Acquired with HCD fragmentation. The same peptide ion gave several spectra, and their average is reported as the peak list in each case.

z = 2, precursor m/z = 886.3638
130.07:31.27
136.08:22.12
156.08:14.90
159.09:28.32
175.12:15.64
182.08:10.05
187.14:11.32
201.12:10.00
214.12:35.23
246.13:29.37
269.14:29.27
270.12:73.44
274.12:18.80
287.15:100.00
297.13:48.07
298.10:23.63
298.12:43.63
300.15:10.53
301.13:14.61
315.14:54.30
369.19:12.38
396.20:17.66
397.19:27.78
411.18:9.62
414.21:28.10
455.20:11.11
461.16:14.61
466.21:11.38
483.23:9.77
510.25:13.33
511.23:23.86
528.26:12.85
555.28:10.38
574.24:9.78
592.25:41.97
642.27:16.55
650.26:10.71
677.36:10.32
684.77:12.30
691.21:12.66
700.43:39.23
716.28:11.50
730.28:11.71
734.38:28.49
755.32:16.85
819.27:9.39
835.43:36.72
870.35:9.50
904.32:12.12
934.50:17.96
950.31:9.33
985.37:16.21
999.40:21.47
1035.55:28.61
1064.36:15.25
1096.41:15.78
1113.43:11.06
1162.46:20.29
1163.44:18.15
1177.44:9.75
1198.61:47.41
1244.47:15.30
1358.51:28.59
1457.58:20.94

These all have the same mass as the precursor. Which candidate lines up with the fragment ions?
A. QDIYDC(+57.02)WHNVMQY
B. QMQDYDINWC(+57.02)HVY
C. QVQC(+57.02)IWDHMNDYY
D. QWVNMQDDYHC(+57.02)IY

Best fit: D

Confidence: 99%
Peak assignments:
182.08: y1
455.20: y3
592.25: y4
755.32: y5
870.35: y6
985.37: y7
1113.43: y8
1244.47: y9
1358.51: y10
1457.58: y11
315.14: b2
414.21: b3
528.26: b4
574.24: y4-H2O
1096.41: y8-NH3
297.13: b2-H2O
298.12: b2-NH3
396.20: b3-H2O
397.19: b3-NH3
510.25: b4-H2O
511.23: b4-NH3
642.27: b5-NH3
999.40: b8-H2O
1162.46: b9-H2O
1163.44: b9-NH3
650.26: b10-H2O²⁺
730.28: b11-H2O²⁺
287.15: a2
214.12: internal VN
246.13: internal C(+57.02)I-CO
274.12: internal C(+57.02)I
298.10: internal HC(+57.02)
301.13: internal YH
411.18: internal HC(+57.02)I
461.16: internal YHC(+57.02)
136.08: Y immonium
159.09: W immonium